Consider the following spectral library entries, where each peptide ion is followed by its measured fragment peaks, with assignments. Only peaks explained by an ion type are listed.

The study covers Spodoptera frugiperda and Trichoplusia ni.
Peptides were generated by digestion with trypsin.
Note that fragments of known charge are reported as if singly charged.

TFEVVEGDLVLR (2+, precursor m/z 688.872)
mz 120.081 intens 100 [F immonium]
mz 175.119 intens 14 [y1]
mz 221.128 intens 73 [a2]
mz 249.124 intens 22 [b2]
mz 378.167 intens 40 [b3]
mz 672.408 intens 17 [y6]
mz 801.442 intens 70 [y7]
mz 900.519 intens 97 [y8]
mz 999.586 intens 37 [y9]
mz 1128.625 intens 64 [y10]
Confidence in the match: near certain

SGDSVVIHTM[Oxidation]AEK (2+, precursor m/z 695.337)
mz 129.102 intens 100 [y1-H2O]
mz 145.061 intens 18 [b2]
mz 260.088 intens 32 [b3]
mz 329.110 intens 30 [b4-H2O]
mz 347.119 intens 27 [b4]
mz 418.194 intens 26 [a5]
mz 428.183 intens 28 [b5-H2O]
mz 446.187 intens 17 [b5]
mz 595.276 intens 19 [y5]
mz 668.334 intens 23 [y6-CH4SO]
mz 732.343 intens 73 [y6]
mz 781.425 intens 28 [y7-CH4SO]
mz 845.423 intens 71 [y7]
mz 880.489 intens 89 [y8-CH4SO]
mz 944.489 intens 90 [y8]
Confidence in the match: near certain

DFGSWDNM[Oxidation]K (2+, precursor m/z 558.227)
mz 120.081 intens 37 [F immonium]
mz 129.102 intens 15 [y1-H2O]
mz 130.086 intens 7 [y1-NH3]
mz 147.113 intens 13 [y1]
mz 159.092 intens 9 [W immonium]
mz 230.150 intens 3 [y2-CH4SO]
mz 235.108 intens 100 [a2]
mz 245.093 intens 2 [b2-H2O]
mz 263.104 intens 16 [b2]
mz 294.148 intens 6 [y2]
mz 302.113 intens 4 [b3-H2O]
mz 320.124 intens 6 [b3]
mz 344.193 intens 7 [y3-CH4SO]
mz 391.166 intens 2 [y3-NH3]
mz 408.190 intens 7 [y3]
mz 416.156 intens 2 [internal WDN]
mz 459.219 intens 7 [y4-CH4SO]
mz 523.219 intens 6 [y4]
mz 645.299 intens 7 [y5-CH4SO]
mz 692.270 intens 3 [y5-NH3]
mz 709.296 intens 5 [y5]
mz 732.329 intens 5 [y6-CH4SO]
mz 789.351 intens 21 [y7-CH4SO]
mz 835.334 intens 2 [y7-H2O]
mz 853.350 intens 8 [y7]
Confidence in the match: near certain

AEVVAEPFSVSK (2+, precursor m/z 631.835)
mz 120.081 intens 3 [F immonium]
mz 129.102 intens 9 [y1-H2O]
mz 147.113 intens 5 [y1]
mz 171.149 intens 21 [internal VV-CO]
mz 173.092 intens 28 [a2]
mz 199.144 intens 9 [internal VV]
mz 201.087 intens 86 [b2]
mz 229.119 intens 3 [internal EV]
mz 234.145 intens 10 [y2]
mz 245.129 intens 4 [internal PF]
mz 272.160 intens 3 [a3]
mz 300.156 intens 52 [b3]
mz 314.152 intens 3 [internal PFS-H2O]
mz 332.162 intens 3 [internal PFS]
mz 333.216 intens 3 [y3]
mz 399.225 intens 7 [b4]
mz 420.244 intens 12 [y4]
mz 431.229 intens 3 [internal PFSV]
mz 664.368 intens 82 [y6]
mz 775.401 intens 10 [y7-H2O]
mz 776.392 intens 3 [y7-NH3]
mz 793.405 intens 23 [y7]
mz 846.436 intens 5 [y8-H2O]
mz 864.445 intens 100 [y8]
mz 963.515 intens 71 [y9]
mz 1062.579 intens 26 [y10]
Confidence in the match: near certain

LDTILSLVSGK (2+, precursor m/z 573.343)
mz 129.102 intens 6 [y1-H2O]
mz 201.123 intens 34 [a2]
mz 229.118 intens 42 [b2]
mz 291.168 intens 30 [y3]
mz 312.157 intens 16 [b3-H2O]
mz 330.167 intens 34 [b3]
mz 390.236 intens 11 [y4]
mz 503.313 intens 9 [y5]
mz 590.351 intens 46 [y6]
mz 703.439 intens 100 [y7]
mz 816.524 intens 14 [y8]
mz 917.577 intens 33 [y9]
mz 1014.572 intens 13 [y10-H2O]
mz 1032.589 intens 16 [y10]
Confidence in the match: near certain

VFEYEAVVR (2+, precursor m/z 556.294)
mz 112.087 intens 2 [R-NH3 immonium]
mz 120.081 intens 100 [F immonium]
mz 136.076 intens 53 [Y immonium]
mz 143.118 intens 2 [internal AV-CO]
mz 158.092 intens 4 [y1-NH3]
mz 171.113 intens 3 [internal AV]
mz 171.150 intens 1 [internal VV-CO]
mz 175.119 intens 29 [y1]
mz 183.076 intens 2 [internal EA-H2O]
mz 199.144 intens 2 [internal VV]
mz 201.087 intens 4 [internal EA]
mz 219.149 intens 67 [a2]
mz 247.144 intens 19 [b2]
mz 249.124 intens 11 [internal FE-CO]
mz 257.161 intens 7 [y2-NH3]
mz 265.118 intens 20 [internal EY-CO]
mz 274.187 intens 6 [y2]
mz 275.103 intens 4 [internal EY-H2O]
mz 277.118 intens 12 [internal FE]
mz 293.113 intens 11 [internal EY]
mz 300.154 intens 3 [internal EAV]
mz 356.230 intens 2 [y3-NH3]
mz 364.150 intens 6 [internal YEA]
mz 373.255 intens 5 [y3]
mz 404.144 intens 4 [internal EYE-H2O]
mz 422.155 intens 3 [internal EYE]
mz 440.179 intens 1 [internal FEY]
mz 444.293 intens 24 [y4]
mz 463.220 intens 2 [internal YEAV]
mz 493.192 intens 3 [internal EYEA]
mz 573.336 intens 18 [y5]
mz 736.399 intens 45 [y6]
mz 847.427 intens 14 [y7-H2O]
mz 865.441 intens 61 [y7]
mz 1012.510 intens 17 [y8]
Confidence in the match: near certain